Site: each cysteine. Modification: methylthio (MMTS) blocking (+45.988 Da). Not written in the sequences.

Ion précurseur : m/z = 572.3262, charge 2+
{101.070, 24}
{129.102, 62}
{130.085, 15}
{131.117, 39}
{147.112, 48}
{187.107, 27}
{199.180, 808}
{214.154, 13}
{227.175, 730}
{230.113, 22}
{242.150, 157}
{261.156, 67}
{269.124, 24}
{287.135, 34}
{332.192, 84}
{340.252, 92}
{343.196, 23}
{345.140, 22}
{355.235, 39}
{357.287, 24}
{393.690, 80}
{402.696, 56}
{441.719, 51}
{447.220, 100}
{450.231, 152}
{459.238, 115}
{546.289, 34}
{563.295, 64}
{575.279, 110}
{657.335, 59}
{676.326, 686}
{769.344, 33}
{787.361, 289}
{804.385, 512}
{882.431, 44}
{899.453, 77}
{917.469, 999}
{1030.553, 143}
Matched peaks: 147.112 y1 +K, 261.156 y2 +N, 332.192 y3 +A, 447.220 y4 +D, 575.279 y5 +Q, 676.326 y6 +T, 804.385 y7 +Q, 402.696 y7++, 917.469 y8 +L, 459.238 y8++, 1030.553 y9 +L, 227.175 b2 +LL, 129.102 y1-H2O, 130.085 y1-NH3, 787.361 y7-NH3, 393.690 y7-H2O++, 899.453 y8-H2O, 450.231 y8-H2O++, 199.180 a2, 214.154 internal LQ-CO, 230.113 internal QT, 242.150 internal LQ, 343.196 internal LQT, 345.140 internal TQD, 355.235 internal LLQ, 101.070 imm(Q)
Proposed sequence: LLLQTQDANK, 0.90
Mods: none; Elemental formula: C49H86N14O17; Theoretical neutral mass: 1142.6295 Da; Explained intensity: 91%; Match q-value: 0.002; Order not fixed by the main ion series: none

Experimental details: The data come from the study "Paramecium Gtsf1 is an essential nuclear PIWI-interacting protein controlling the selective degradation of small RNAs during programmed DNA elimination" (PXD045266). The sample was prepared from Paramecium triaurelia. Sample conditions: strain: 51; material: whole cells; time: about 1.5 h before onset of autogamy; extract: anti-FLAG immunoprecipitation. Enzymatic digestion was performed using trypsin. Instrument | LTQ Orbitrap Elite.